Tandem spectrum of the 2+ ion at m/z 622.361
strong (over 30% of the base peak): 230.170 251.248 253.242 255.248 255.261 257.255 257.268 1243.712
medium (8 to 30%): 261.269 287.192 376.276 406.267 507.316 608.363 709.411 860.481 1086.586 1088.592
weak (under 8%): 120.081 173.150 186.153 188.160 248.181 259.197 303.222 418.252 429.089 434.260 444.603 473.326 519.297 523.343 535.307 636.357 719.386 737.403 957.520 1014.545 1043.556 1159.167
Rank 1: [TMT6plex]-GFTTTMK[TMT6plex]
Probability correct: 90%
Formula: C50[13C]8H96N10[15N]2O15S
Calculated monoisotopic mass: 1242.7048 Da
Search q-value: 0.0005
Residues whose order the peaks leave open: none
Marked peaks: imm(F) at 120.08; whole tag at 230.17; a1 at 259.20; b1 at 287.19; y1 at 376.28; a2 at 406.27; b2 at 434.26; y2 at 507.32; b3 at 535.31; y3 at 608.36; b4 at 636.36; y4 at 709.41; b5-H2O at 719.39; b5 at 737.40; y6 at 957.52; precursor at 1243.71

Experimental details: Material from Cyprinodon variegatus was analysed. Experimental condition: run type: fraction series; material: liver; sex: male; TMT mix: 5 ethinyl estradiol 100 ng/L pools and 5 solvent control (DMSO) pools; time: 7 days exposure. Digestion of the proteins employed trypsin. Acquisition was done on LTQ Orbitrap Elite.